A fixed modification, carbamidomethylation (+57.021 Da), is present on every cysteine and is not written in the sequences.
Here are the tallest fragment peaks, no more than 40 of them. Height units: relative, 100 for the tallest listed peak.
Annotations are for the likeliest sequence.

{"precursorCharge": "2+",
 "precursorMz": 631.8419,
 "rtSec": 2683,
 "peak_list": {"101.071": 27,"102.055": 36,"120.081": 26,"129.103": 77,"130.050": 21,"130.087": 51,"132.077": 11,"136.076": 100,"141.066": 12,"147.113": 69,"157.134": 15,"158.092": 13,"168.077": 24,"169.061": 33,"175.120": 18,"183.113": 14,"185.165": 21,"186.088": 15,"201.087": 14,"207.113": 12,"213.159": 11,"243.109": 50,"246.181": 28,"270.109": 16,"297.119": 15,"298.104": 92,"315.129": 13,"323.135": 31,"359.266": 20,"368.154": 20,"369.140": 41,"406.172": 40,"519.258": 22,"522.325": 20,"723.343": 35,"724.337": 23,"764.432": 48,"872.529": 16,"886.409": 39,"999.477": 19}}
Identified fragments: [(101.07, "a(1)"), (102.06, "imm E"), (129.10, "y(1)-H2O"), (130.09, "y(1)-NH3"), (136.08, "imm Y"), (147.11, "y(1)"), (158.09, "a(2)"), (168.08, "b(2)-H2O"), (169.06, "b(2)-NH3"), (185.17, "int(LV-CO)"), (186.09, "b(2)"), (201.09, "int(EA)"), (213.16, "int(LV)"), (243.11, "int(NQ)"), (246.18, "y(2)"), (297.12, "b(3)-H2O"), (298.10, "b(3)-NH3"), (315.13, "b(3)"), (359.27, "y(3)"), (368.15, "b(4)-H2O"), (369.14, "b(4)-NH3"), (406.17, "int(NQY)"), (519.26, "int(LNQY)"), (522.33, "y(4)"), (723.34, "b(7)-H2O"), (764.43, "y(6)"), (886.41, "b(8)-H2O")]
Peptide: QGEALNQYLVK [99%]
PTMs: none
Calculated monoisotopic mass: 1261.6667 Da
Error: +2.1 ppm
Share of listed intensity explained: 81%
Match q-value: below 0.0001
Measured neutral mass: 1261.669 Da
Order taken from the database: Q1-G2, A4-L5, N6-Q7

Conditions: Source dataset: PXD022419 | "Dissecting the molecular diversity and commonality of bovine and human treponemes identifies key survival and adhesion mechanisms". The sample: material: cell pellet. Protease used: trypsin. Spectra from Q Exactive.